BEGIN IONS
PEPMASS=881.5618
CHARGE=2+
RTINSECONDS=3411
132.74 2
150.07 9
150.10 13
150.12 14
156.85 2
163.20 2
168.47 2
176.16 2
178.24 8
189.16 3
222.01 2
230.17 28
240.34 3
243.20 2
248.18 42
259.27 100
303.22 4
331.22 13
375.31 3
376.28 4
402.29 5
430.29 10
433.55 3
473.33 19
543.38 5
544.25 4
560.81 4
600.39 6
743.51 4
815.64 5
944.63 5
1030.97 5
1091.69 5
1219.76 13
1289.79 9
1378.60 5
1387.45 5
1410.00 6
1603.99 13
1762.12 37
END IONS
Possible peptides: {"(+229.16)-TVLGAFGGK(+229.16)PK(+229.16)": 0.99}
Elemental formula: C74[13C]12H143N16[15N]3O19
Calculated monoisotopic mass: 1761.1121 Da
Matched intensity: 39%
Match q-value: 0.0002
Source protein: Immunity protein YqcF (yqcF, P45941)
Species: Bacillus subtilis
Fragment matches: cleaved tag = 230.17 | a1 = 303.22 | b1 = 331.22 | y1 = 376.28 | a2 = 402.29 | b2 = 430.29 | y2 = 473.33 | b3 = 543.38 | b4 = 600.39 | y5 = 944.63 | y6 = 1091.69 | y8 = 1219.76 | b9 = 1289.79 | parent = 1762.12

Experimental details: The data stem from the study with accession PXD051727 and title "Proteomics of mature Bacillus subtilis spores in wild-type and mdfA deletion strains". organism=Bacillus subtilis PY79. Digestion protease: trypsin. The mass spectrometer was Orbitrap Fusion.